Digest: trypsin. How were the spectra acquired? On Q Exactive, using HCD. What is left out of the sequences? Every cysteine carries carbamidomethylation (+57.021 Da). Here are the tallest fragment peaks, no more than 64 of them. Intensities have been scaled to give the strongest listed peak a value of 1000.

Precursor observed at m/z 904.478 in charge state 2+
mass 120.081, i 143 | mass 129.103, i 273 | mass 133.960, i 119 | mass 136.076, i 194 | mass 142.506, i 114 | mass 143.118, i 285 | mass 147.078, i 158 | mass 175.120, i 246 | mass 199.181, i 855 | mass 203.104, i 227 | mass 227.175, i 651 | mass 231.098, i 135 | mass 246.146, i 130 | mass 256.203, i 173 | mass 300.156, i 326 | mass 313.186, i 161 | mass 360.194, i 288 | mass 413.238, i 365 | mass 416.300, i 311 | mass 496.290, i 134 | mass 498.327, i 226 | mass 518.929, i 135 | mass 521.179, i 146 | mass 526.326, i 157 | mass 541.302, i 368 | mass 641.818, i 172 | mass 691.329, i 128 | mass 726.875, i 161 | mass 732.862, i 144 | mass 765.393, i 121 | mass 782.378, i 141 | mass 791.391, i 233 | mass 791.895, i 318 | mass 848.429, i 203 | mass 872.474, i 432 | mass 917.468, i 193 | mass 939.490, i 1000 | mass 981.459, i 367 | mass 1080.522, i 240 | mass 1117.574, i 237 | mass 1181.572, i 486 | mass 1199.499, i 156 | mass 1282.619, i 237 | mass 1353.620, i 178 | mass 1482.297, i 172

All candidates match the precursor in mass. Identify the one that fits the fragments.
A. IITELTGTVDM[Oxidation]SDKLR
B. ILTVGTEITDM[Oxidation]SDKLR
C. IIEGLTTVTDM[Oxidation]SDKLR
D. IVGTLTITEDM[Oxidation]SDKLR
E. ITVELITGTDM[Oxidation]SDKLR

C: IIEGLTTVTDM[Oxidation]SDKLR. Count of matched b and y ions: 6 for A, 7 for B, 13 for C, 3 for D and 4 for E.

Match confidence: almost certain
Fragment matches: y1 at 175.120, a2 at 199.181, TT internal at 203.104, b2 at 227.175, IEG internal at 300.156, b4 at 413.238, y3 at 416.300, a5 at 498.327, b5 at 526.326, y11^2 at 641.818, y13^2 at 726.875, y6 at 765.393, y14-18^2 at 782.378, y14^2 at 791.391, y14^2+i at 791.895, parent-64^2 at 872.474, y8-64 at 917.468, y8 at 981.459, y9 at 1080.522, y10 at 1181.572, y11 at 1282.619